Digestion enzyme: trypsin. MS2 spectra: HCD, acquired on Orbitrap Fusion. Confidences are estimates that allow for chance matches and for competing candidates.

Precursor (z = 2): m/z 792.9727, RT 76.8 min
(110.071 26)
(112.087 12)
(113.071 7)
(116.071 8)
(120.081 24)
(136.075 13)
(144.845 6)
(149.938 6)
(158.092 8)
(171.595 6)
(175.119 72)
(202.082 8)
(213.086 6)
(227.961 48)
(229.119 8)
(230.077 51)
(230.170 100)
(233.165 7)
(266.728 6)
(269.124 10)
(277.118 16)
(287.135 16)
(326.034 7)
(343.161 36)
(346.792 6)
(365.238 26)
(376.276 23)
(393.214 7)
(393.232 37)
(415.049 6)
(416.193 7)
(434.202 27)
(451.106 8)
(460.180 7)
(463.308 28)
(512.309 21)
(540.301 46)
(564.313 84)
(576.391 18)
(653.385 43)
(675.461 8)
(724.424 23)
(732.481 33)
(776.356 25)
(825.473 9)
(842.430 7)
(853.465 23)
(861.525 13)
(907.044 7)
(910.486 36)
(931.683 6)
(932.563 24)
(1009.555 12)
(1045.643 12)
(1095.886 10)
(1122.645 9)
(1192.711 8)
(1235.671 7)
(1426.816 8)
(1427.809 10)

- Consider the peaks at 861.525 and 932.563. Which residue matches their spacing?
  Observed difference: 71.038. Matching residue: alanine (A). Residue mass: 71.037.

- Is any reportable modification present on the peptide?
  Yes, a TMT 6/10/11-plex tag on the N-terminus and a TMT 6/10/11-plex tag on K10.

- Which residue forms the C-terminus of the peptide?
  K, lysine.

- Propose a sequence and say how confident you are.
  (tmt)-YFLAEGVISK(tmt), secure

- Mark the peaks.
  - 376.276: y1
- 463.308: y2
- 576.391: y3
- 675.461: y4
- 732.481: y5
- 861.525: y6
- 932.563: y7
- 1045.643: y8
- 1192.711: y9
- 393.232: b1
- 540.301: b2
- 653.385: b3
- 724.424: b4
- 853.465: b5
- 910.486: b6
- 1009.555: b7
- 1122.645: b8
- 365.238: a1
- 512.309: a2
- 825.473: a5
- 120.081: imm(F)
- 136.075: imm(Y)
- 230.170: whole tag

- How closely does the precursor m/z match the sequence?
  Theoretical m/z 792.9737; mass error -1.3 ppm.